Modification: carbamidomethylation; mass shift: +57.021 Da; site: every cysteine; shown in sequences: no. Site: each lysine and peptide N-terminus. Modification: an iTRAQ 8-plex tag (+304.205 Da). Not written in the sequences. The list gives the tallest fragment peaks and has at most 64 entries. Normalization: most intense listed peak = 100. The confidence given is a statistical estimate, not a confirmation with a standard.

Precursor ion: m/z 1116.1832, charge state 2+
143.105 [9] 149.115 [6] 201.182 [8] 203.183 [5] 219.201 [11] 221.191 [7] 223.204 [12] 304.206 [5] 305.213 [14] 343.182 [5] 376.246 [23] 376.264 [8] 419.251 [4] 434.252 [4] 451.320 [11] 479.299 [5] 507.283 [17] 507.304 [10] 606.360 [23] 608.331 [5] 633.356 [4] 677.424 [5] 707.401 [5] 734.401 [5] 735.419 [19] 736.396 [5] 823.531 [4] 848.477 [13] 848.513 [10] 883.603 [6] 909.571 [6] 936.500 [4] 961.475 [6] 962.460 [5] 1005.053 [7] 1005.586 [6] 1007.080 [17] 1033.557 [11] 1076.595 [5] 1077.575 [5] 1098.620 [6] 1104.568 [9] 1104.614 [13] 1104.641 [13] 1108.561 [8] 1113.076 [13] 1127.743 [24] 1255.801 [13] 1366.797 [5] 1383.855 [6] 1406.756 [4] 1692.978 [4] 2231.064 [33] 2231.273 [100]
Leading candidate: AMVELQGAPFKK, probability 99%
Modifications: only the fixed ones
Molecular formula: C81[13C]21H171N24[15N]3O25S
Theoretical neutral mass: 2230.3276 Da
Mass error: +10.9 ppm
Bonds covered: 9 of 11
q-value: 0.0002
Measured neutral mass: 2230.352 Da
Stretches of unproven order: E4-L5, P9-F10
Fragment matches: 305.21: intact tag | 376.25: b1 | 451.32: y1 | 479.30: a2 | 507.28: b2 | 606.36: b3 | 677.42: internal-PFK | 848.48: b5 | 883.60: y2 | 1033.56: b7 | 1104.61: b8 | 1127.74: y4 | 1255.80: y6 | 1383.86: y7

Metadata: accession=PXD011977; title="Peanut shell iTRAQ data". The sample was prepared from Arachis hypogaea. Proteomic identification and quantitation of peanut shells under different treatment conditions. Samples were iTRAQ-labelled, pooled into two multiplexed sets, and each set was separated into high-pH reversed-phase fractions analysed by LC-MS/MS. Cleaved with trypsin. The mass spectrometer used for acquisition was TripleTOF 5600.